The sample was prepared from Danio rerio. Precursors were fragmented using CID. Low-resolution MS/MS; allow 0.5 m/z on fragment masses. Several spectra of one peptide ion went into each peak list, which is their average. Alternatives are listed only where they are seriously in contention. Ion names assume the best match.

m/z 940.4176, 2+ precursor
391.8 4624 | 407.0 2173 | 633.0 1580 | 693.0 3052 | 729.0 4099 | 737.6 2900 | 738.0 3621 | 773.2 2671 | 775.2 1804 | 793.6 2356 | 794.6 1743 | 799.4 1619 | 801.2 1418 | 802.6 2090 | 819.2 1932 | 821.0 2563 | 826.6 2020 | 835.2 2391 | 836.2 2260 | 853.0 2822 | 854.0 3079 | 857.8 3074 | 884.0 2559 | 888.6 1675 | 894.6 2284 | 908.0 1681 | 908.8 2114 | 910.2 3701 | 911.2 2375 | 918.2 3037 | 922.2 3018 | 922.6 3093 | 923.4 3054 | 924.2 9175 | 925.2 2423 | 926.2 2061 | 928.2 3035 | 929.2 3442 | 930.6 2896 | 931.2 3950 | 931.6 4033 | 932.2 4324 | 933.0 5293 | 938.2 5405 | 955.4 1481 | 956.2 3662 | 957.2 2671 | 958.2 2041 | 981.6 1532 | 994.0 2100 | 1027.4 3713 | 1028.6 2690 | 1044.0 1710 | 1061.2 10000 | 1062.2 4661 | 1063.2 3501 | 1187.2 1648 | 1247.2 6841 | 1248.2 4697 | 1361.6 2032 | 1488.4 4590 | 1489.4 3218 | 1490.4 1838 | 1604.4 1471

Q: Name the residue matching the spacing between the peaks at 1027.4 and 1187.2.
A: Gap 159.8: cysteine (C) with carbamidomethylation, residue mass 160.0.

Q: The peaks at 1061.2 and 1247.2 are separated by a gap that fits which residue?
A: The gap amounts to 186.0; the matching residue is tryptophan (W) at residue mass 186.1.

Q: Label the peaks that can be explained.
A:
391.8 y4
633.0 b5
693.0 y7
738.0 y13²⁺
801.2 b6-H2O
819.2 b6
835.2 y8-H2O
853.0 y8
884.0 y15²⁺
924.2 y9
925.2 y9 13C
931.6 parent-H2O²⁺
938.2 b7-H2O
956.2 b7
957.2 b7 13C
1027.4 b8
1028.6 b8 13C
1061.2 y10
1062.2 y10 13C
1187.2 b9
1247.2 y11
1248.2 y11 13C
1488.4 b12
1489.4 b12 13C

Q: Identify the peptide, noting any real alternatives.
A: LYENLWHAC(cam)GEDSTGK (confidence 99%)

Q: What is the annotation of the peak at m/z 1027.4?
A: You are looking at b8 at m/z 1027.4, which corresponds to the first 8 residues (LYENLWHA), charge 1+.

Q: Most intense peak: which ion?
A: That peak, m/z 1061.2, is y10: the last 10 residues (HACGEDSTGK), charge 1+.

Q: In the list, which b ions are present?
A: b5, b6, b7, b8, b9 and b12.

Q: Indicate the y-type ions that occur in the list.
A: y4, y7, y8, y9, y10, y11, y13 and y15.